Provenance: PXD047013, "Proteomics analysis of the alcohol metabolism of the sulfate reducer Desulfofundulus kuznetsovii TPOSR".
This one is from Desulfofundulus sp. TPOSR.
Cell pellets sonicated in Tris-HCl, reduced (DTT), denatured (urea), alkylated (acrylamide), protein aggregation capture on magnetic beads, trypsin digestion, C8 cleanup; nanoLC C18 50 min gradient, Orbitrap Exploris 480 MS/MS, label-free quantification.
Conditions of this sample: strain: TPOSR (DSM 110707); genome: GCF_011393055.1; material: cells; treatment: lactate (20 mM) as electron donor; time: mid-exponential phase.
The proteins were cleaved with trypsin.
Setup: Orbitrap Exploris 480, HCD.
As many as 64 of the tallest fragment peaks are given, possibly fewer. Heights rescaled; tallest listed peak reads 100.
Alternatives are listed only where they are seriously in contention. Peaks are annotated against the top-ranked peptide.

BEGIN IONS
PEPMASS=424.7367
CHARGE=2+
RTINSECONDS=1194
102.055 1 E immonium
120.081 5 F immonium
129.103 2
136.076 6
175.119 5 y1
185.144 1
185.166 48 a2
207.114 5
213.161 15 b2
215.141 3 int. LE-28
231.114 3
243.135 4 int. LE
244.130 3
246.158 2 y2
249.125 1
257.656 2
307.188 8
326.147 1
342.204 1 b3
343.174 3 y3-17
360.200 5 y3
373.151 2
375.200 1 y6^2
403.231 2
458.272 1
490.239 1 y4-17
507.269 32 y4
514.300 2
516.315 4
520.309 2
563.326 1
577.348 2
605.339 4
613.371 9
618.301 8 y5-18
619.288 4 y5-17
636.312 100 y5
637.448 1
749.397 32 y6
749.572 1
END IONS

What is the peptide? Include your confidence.
VLEFNAR, near certain, 99%

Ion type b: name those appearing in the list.
b2 and b3.

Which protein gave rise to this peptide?
Phosphoribosylamine--glycine ligase (purD, A0A6N7IU77, Desulfofundulus thermobenzoicus), residues 281 to 287; number of other genes with the same peptide: 1.